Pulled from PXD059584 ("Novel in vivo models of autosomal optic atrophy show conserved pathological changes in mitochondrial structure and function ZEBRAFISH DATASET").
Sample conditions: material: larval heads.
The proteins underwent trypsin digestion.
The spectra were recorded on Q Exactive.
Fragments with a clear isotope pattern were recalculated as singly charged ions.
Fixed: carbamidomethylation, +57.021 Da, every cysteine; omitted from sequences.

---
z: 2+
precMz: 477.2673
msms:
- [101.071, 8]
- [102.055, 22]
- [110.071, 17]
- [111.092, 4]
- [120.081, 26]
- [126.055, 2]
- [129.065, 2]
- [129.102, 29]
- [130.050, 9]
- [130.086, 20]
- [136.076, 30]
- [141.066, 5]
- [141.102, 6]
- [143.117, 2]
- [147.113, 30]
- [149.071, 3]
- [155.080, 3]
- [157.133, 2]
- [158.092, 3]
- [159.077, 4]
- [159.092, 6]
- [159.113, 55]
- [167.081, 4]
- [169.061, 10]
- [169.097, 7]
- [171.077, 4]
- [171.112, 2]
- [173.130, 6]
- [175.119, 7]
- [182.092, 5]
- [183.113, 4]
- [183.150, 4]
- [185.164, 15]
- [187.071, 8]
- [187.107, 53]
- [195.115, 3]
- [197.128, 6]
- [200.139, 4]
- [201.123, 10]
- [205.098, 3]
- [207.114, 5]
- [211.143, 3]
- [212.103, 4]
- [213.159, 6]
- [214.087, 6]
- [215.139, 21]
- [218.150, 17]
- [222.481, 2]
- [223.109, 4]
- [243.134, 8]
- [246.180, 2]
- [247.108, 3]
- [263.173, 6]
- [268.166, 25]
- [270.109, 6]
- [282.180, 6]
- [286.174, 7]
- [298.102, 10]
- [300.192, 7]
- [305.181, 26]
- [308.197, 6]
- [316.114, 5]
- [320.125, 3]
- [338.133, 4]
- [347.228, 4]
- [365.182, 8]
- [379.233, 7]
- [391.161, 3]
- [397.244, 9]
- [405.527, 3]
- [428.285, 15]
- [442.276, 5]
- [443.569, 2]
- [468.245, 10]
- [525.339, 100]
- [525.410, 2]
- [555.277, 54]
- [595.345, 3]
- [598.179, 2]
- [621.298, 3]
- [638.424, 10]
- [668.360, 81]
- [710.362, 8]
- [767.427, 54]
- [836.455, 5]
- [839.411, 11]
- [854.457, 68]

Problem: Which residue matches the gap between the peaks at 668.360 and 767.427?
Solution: Difference 99.067, in line with valine (V) (residue mass 99.068).

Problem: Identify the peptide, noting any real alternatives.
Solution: VSVLSYSAK
Confidence: 99%

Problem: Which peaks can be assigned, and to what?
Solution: y1-18 = 129.102, y1-17 = 130.086, imm Y = 136.076, SA-18 internal = 141.066, y1 = 147.113, SA internal = 159.077, a2 = 159.113, b2-18 = 169.097, VL-28 internal = 185.164, b2 = 187.107, y2-18 = 200.139, y2-17 = 201.123, VL internal = 213.159, y2 = 218.150, b3-18 = 268.166, SVL-18 internal = 282.180, b3 = 286.174, SVL internal = 300.192, y3 = 305.181, SYS-18 internal = 320.125, SYS internal = 338.133, y4 = 468.245, y5 = 555.277, y6 = 668.360, y7 = 767.427, y8-18 = 836.455, y8 = 854.457

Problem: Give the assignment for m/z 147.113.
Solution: m/z 147.113 represents y1, namely the last residue (K), charge 1+.